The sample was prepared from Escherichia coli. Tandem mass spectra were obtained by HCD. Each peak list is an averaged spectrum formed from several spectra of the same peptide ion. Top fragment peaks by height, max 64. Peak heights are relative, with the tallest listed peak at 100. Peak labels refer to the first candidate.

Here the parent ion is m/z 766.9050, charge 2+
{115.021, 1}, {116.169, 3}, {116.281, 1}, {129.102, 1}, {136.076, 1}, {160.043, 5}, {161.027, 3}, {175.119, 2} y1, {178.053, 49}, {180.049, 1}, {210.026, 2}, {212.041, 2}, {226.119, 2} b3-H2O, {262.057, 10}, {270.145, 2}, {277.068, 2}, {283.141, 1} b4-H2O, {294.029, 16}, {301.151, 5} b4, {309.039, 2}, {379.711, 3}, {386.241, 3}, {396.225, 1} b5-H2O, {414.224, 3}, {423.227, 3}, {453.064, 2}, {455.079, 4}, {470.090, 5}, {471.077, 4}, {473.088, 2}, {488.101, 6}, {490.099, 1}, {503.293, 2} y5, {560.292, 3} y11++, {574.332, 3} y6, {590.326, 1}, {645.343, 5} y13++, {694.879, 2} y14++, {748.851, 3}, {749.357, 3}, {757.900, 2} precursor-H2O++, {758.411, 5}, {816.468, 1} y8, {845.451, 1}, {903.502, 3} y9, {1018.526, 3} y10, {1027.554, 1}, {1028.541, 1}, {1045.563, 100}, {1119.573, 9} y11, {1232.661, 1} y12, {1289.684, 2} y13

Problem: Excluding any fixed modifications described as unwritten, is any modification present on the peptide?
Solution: Negative.

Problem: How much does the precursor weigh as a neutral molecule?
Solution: By the relation M = (m/z − 1.00728) × 2, M is 1531.795 Da.

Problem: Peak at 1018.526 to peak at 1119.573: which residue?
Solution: Here the gap is 101.047, a match for threonine (T) with its residue mass of 101.048.

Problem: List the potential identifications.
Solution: GSVGITDSNKAGASLR
Reliability: very strong, 99%

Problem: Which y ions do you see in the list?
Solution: y1, y5, y6, y8, y9, y10, y11, y12, y13 and y14.

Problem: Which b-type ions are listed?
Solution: b4.